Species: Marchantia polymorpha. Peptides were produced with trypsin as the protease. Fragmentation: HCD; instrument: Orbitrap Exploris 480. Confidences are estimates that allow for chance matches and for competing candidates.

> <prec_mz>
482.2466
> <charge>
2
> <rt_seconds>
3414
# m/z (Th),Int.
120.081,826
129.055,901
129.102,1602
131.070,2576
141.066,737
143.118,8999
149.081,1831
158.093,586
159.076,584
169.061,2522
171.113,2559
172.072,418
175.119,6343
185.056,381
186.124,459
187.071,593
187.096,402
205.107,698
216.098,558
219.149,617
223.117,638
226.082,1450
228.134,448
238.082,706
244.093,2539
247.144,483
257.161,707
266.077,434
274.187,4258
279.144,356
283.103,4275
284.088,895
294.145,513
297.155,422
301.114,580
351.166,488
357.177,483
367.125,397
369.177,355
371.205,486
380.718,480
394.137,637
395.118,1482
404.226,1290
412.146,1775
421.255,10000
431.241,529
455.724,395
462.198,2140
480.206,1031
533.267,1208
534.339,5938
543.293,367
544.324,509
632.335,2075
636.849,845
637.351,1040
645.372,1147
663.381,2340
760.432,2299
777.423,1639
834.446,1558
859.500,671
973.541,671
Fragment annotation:
immonium F 120.081
y1-NH3 158.093
a2 159.076
b2-H2O 169.061
int. GN 172.072
y1 175.119
b2 187.071
int. NE-CO 216.098
int. FV-CO 219.149
int. NE-H2O 226.082
int. NE 244.093
int. FV 247.144
y2-NH3 257.161
y2 274.187
b3-H2O 283.103
b3-NH3 284.088
b3 301.114
int. NEL 357.177
y3-NH3 404.226
b4-H2O 412.146
y3 421.255
y4 534.339
y5-H2O 645.372
y5 663.381
y6 777.423
y7 834.446
Leading candidate: EGNELFVR
Est. probability: 99%
Modifications: none; Chemical formula: C42H66N12O14; Monoisotopic mass: 962.4821 Da; Mass error: -3.6 ppm; Explained intensity: 56%; Protein's organism: Marchantia polymorpha; Observed mass: 962.479 Da; Residues whose order the peaks leave open: none
Likely interfering peptide: GLGLENVKVETQR [z=3] - b2 171.113, b3 228.134, y4 533.267, y5 632.335, y6 760.432, y7 859.500, y8 973.541